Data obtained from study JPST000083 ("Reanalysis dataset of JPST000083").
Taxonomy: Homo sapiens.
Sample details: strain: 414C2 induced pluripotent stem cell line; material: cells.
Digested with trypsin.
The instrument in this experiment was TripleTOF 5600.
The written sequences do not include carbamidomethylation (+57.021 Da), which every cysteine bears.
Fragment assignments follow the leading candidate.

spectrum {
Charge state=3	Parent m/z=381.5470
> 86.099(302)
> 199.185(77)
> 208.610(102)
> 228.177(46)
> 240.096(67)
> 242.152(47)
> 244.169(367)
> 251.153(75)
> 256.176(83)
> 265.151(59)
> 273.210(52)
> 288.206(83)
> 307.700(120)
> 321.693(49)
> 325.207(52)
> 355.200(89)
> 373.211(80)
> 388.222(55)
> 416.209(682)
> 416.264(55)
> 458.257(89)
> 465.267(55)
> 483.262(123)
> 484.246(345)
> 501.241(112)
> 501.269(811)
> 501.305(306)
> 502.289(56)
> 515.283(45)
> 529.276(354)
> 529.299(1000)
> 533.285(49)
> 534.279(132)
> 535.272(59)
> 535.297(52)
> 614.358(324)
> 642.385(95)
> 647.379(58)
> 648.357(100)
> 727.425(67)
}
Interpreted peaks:
  244.169 y2 +PK
  373.211 y3 +E
  501.269 y4 +Q
  614.358 y5 +I
  727.425 y6 +L
  256.176 b2 +RV
  416.209 b3 +C
  208.610 b3++
  529.299 b4 +L
  265.151 b4++
  642.385 b5 +I
  321.693 b5++
  355.200 y3-H2O
  483.262 y4-H2O
  484.246 y4-NH3
  388.222 a3
  242.152 internal IQ
  86.099 imm(L/I)
Candidate sequences:
* RVCLIQEPK | 99%
Calculated mass: 1141.6278 Da
Mass error: -7.5 ppm
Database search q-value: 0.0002
Measured neutral mass: 1141.619 Da
Order not shown by the fragments: R1-V2, P8-K9